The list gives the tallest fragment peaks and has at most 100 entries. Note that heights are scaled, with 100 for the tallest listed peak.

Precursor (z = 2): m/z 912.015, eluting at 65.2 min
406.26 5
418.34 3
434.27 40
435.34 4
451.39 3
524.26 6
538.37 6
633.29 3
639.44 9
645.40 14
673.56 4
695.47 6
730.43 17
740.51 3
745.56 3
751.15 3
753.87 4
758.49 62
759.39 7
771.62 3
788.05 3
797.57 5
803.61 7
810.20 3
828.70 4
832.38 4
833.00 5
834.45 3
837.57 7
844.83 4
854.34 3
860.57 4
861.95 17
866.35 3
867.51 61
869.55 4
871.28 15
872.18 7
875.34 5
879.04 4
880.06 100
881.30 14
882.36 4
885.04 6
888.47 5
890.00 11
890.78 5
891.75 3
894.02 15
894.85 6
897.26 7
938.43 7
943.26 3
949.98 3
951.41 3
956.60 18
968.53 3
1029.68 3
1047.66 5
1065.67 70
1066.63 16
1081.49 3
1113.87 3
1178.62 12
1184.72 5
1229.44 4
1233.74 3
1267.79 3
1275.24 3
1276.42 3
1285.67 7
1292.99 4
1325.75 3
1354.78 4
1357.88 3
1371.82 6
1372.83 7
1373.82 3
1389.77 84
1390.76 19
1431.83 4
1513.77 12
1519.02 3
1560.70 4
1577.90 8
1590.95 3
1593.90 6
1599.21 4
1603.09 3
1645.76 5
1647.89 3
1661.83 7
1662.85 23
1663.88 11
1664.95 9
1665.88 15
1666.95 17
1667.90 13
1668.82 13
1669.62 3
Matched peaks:
451.39 → y1
538.37 → y2
639.44 → y3
867.51 → y5
968.53 → y6
1065.67 → y7
1178.62 → y8
1389.77 → y10
434.27 → b1
645.40 → b3
758.49 → b4
956.60 → b6
1184.72 → b8
1285.67 → b9
1047.66 → y7-H2O
1371.82 → y10-H2O
740.51 → b4-H2O
837.57 → b5-H2O
1267.79 → b9-H2O
1354.78 → b10-H2O
406.26 → a1
730.43 → a4
435.34 → b1 iso1
759.39 → b4 iso1
1066.63 → y7 iso1
1390.76 → y10 iso1
Suggested sequence: [TMTpro]-EPNLPTPMTSK[TMTpro]
Confidence in the match: 0.99
Mods: a TMTpro tag on the N-terminus and a TMTpro tag on K11
Bond coverage: 8 of 10
Organism: Homo sapiens
Neutral mass: 1822.015 Da

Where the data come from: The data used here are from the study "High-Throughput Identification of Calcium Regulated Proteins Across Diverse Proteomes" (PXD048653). Derived from Homo sapiens. Sample conditions: strain: HEK293T; material: cell lysate, soluble fraction after heating; treatment: thermal gradient 42-62 °C (PISA); fraction: 3. Peptides were produced with trypsin as the protease. Setup: Orbitrap Eclipse, CID. Fragment tolerance: 0.5 m/z.